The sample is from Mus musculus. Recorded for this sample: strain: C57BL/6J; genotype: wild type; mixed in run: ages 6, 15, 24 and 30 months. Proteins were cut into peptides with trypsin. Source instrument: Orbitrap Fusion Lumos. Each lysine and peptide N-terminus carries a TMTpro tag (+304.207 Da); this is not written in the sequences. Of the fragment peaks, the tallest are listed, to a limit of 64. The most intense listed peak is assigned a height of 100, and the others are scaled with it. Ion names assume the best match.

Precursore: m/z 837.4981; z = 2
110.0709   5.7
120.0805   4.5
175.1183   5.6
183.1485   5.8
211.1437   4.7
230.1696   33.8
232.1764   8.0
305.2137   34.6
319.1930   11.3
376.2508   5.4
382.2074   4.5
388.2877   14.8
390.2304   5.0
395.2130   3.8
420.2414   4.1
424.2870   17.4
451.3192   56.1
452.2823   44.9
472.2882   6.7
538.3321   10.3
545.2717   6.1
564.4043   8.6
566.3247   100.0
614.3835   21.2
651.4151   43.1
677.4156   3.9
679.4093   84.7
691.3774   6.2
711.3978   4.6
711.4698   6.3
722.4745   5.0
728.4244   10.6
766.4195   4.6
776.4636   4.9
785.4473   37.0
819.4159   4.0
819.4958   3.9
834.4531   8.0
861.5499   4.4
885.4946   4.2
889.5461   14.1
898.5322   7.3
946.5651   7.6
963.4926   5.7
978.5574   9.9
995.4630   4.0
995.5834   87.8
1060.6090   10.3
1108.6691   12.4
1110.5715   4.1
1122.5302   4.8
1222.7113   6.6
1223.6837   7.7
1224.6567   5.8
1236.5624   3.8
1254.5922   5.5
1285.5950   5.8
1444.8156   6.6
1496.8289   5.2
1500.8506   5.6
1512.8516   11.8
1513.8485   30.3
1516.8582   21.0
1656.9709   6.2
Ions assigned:
mz,ion
566.3247,b2+
995.5834,y6+
679.4093,b3+
451.3192,y1+
452.2823,b1+
651.4151,a3+
785.4473,y4+
305.2137,tag ion
614.3835,y2+
424.2870,a1+
889.5461,b5+
1108.6691,y7+
728.4244,y3+
538.3321,a2+
1060.6090,b7+
978.5574,y6-NH3+
1223.6837,b8+
946.5651,b6+
898.5322,y5+
1222.7113,y8+
545.2717,PLGNY internal
183.1485,LP-CO internal
776.4636,b4+
211.1437,LP internal
711.3978,y3-NH3+
120.0805,imm F
382.2074,PLGN internal
861.5499,a5+
Proposed sequence: FNLPLGNYK 99%
Modified residues: only the fixed ones; Chemical formula: C67[13C]14H126N14[15N]4O19; Calculated monoisotopic mass: 1672.9798 Da; Precursor error: +1.1 ppm; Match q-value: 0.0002; Protein: Fibroblast growth factor 1 (Fgf1, P61148); Protein's organism: Mus musculus; Measured neutral mass: 1672.982 Da; Stretches of unproven order: none